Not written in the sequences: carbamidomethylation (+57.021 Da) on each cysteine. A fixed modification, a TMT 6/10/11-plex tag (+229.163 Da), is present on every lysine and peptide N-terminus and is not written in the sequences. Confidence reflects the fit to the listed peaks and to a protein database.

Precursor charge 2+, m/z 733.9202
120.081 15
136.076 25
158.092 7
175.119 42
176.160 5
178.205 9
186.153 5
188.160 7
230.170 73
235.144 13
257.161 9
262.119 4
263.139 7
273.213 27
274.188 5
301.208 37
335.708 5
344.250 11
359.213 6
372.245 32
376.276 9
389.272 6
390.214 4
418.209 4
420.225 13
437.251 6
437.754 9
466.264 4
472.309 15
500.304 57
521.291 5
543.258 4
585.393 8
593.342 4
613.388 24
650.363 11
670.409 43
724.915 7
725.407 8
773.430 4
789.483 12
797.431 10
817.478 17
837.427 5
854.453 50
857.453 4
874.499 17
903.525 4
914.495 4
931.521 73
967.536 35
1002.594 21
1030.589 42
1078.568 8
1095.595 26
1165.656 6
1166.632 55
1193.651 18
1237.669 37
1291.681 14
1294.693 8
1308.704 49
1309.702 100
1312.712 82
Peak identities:
175.119 → y1 +R
274.188 → y2 +V
437.251 → y3 +Y
593.342 → y5 +GV
650.363 → y6 +G
797.431 → y7 +F
854.453 → y8 +G
967.536 → y9 +L
1095.595 → y10 +Q
1166.632 → y11 +A
301.208 → b1 +A
372.245 → b2 +A
500.304 → b3 +Q
613.388 → b4 +L
670.409 → b5 +G
817.478 → b6 +F
874.499 → b7 +G
931.521 → b8 +G
1030.589 → b9 +V
1193.651 → b10 +Y
158.092 → y1-NH3
257.161 → y2-NH3
420.225 → y3-NH3
837.427 → y8-NH3
1078.568 → y10-NH3
914.495 → b8-NH3
273.213 → a1
344.250 → a2
472.309 → a3
585.393 → a4
789.483 → a6
903.525 → a8
1002.594 → a9
1165.656 → a10
724.915 → precursor-H2O++
725.407 → precursor-NH3++
235.144 → internal VY-CO
262.119 → internal GFG
263.139 → internal VY
120.081 → imm. F
136.076 → imm. Y
230.170 → tag ion
Peptide call: AAQLGFGGVYVR
Conf.: 0.99
Modified residues: only the fixed ones | Molecular formula: C65[13C]4H108N17[15N]O17 | Calculated monoisotopic mass: 1465.8244 Da | Explained intensity: 70% | Bond coverage: 11 of 11 | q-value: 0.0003 | Source protein: Isobutyryl-CoA dehydrogenase, mitochondrial (Acad8, Q9D7B6) | Location: 79-90 | Organism: Mus musculus | Stretches of unproven order: none

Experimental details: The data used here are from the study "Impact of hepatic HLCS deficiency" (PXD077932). Sample origin: Mus musculus. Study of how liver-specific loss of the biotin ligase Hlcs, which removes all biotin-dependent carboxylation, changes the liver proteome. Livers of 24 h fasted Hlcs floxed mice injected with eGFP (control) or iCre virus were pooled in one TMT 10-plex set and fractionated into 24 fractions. Sample conditions: run type: fraction series; material: liver; genotype: Hlcs floxed; time: 24 h fasted; tmt mix: eGFP-injected control and iCre-injected Hlcs liver knockout; fraction: 9. Enzymatic digestion was performed using trypsin. Spectra were acquired by HCD fragmentation; the instrument was Orbitrap Fusion Lumos.